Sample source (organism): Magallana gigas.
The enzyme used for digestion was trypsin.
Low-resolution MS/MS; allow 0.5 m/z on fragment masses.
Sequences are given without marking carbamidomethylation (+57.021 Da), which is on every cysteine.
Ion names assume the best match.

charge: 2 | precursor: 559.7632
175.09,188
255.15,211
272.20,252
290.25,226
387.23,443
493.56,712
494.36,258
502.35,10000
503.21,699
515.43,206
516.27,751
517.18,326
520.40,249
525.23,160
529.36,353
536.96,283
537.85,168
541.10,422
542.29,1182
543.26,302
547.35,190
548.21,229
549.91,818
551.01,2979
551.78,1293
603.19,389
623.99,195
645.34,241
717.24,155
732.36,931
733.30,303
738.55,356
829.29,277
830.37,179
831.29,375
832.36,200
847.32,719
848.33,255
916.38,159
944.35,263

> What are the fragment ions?
y1 (175.09), b2-NH3 (255.15), b2 (272.20), b3 (387.23), y8++ (502.35), y4 (516.27), y4 isotope (517.18), precursor-H2O++ (551.01), b5 (603.19), y5 (645.34), b6 (717.24), y6 (732.36), y6 isotope (733.30), y7-H2O (829.29), b7 (831.29), b7 isotope (832.36), y7 (847.32), y7 isotope (848.33), b8 (944.35)

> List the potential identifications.
DRDSENNLR, probability 99%

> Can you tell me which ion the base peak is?
Ion: y8++. m/z: 502.35. Corresponds to the last 8 residues (RDSENNLR), charge 2+.

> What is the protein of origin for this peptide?
prostaglandin-endoperoxide synthase (A0A8W8KXE9), residues 224 to 232 (shared; other genes: 2).

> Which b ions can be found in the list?
b2, b3, b5, b6, b7 and b8.

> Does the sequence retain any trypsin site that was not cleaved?
The sequence shows 1: after R2.